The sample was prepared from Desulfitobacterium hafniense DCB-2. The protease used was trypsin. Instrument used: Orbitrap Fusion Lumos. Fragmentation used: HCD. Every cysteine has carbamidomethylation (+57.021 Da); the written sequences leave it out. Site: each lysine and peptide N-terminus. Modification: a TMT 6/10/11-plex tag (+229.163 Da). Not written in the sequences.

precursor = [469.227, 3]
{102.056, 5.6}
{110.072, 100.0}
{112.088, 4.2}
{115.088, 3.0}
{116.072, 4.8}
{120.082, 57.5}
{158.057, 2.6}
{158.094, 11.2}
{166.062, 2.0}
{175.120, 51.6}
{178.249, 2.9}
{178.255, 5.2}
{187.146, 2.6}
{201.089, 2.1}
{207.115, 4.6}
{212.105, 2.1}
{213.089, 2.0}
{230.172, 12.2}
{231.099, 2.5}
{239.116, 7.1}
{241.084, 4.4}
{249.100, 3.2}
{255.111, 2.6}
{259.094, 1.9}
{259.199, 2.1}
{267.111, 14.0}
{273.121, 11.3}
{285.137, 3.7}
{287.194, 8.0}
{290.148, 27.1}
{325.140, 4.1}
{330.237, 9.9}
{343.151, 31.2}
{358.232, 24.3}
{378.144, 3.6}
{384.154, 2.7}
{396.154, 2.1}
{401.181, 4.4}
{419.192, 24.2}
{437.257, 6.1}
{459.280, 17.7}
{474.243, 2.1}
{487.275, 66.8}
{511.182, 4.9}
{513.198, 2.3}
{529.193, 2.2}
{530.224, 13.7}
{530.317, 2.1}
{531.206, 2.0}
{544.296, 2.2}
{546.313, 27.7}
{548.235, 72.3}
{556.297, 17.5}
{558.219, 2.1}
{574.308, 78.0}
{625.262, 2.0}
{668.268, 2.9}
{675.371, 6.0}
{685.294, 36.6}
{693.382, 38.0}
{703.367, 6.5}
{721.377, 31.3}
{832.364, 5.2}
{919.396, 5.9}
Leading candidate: GAESFHEQ(+0.98)DR, probability 0.99
Elemental formula: C56[13C]4H89N16[15N]O22; Share of listed intensity explained: 93%; Protein's organism: Desulfitobacterium hafniense; Measured neutral mass: 1404.659 Da
Annotation: 175.120 y1 +R, 290.148 y2 +D, 419.192 y3 +Q(+0.98), 548.235 y4 +E, 685.294 y5 +H, 343.151 y5(2+), 832.364 y6 +F, 919.396 y7 +S, 287.194 b1 +G, 358.232 b2 +A, 487.275 b3 +E, 574.308 b4 +S, 721.377 b5 +F, 158.094 y1-NH3, 273.121 y2-NH3, 401.181 y3-H2O, 530.224 y4-H2O, 531.206 y4-NH3, 668.268 y5-NH3, 556.297 b4-H2O, 703.367 b5-H2O, 259.199 a1, 330.237 a2, 459.280 a3, 546.313 a4, 693.382 a5, 201.089 internal AE, 231.099 internal EQ(+0.98)-CO, 239.116 internal HE-CO, 241.084 internal EQ(+0.98)-H2O, 249.100 internal HE-H2O, 259.094 internal EQ(+0.98), 267.111 internal HE, 285.137 internal FH, 378.144 internal HEQ(+0.98)-H2O, 396.154 internal HEQ(+0.98), 511.182 internal HEQ(+0.98)D, 102.056 immonium E, 110.072 immonium H, 112.088 immonium R-NH3, 120.082 immonium F, 230.172 intact tag